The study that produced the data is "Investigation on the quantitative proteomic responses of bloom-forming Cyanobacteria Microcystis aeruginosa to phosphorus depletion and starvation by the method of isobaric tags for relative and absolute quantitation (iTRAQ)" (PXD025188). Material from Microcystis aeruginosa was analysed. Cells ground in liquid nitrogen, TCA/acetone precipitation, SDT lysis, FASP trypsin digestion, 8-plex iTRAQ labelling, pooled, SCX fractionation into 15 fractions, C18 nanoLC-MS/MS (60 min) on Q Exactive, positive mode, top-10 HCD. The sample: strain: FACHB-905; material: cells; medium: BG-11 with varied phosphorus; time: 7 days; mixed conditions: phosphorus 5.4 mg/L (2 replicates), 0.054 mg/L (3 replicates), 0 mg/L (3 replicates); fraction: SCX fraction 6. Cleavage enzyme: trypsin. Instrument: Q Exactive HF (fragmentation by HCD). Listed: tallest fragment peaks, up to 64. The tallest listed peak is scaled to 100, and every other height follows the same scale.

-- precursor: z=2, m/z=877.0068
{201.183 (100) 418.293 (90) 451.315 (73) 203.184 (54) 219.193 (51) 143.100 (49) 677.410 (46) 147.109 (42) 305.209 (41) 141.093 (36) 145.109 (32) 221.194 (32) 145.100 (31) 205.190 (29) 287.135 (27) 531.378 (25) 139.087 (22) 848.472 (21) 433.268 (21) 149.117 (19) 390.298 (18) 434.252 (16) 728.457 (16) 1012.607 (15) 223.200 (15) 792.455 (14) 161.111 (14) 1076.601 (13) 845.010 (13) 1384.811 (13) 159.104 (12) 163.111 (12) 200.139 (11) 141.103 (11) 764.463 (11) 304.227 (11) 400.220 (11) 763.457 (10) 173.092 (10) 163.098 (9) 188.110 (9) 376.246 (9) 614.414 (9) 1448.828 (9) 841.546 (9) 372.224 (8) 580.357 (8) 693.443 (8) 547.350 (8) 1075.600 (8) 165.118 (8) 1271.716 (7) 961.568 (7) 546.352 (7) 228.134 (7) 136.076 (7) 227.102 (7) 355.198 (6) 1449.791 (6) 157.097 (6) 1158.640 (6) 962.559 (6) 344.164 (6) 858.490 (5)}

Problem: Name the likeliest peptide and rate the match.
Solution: (+304.21)-ILM(+15.99)NIGNPEK(+304.21)
ID confidence: firm

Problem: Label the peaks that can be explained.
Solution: 305.209 = whole tag, 390.298 = a1, 418.293 = b1, 451.315 = y1, 531.378 = b2, 580.357 = y2, 614.414 = b3-CH4SO, 677.410 = y3, 728.457 = b4-CH4SO, 764.463 = a4, 792.455 = b4, 845.010 = p-CH4SO^2+, 848.472 = y5, 962.559 = b6, 1012.607 = b7-CH4SO, 1075.600 = y7, 1076.601 = b7, 1158.640 = y8-CH4SO, 1271.716 = y9-CH4SO

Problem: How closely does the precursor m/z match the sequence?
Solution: Computed m/z 877.0105, giving -4.3 ppm error.

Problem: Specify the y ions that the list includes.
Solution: y1, y2, y3, y5 and y7.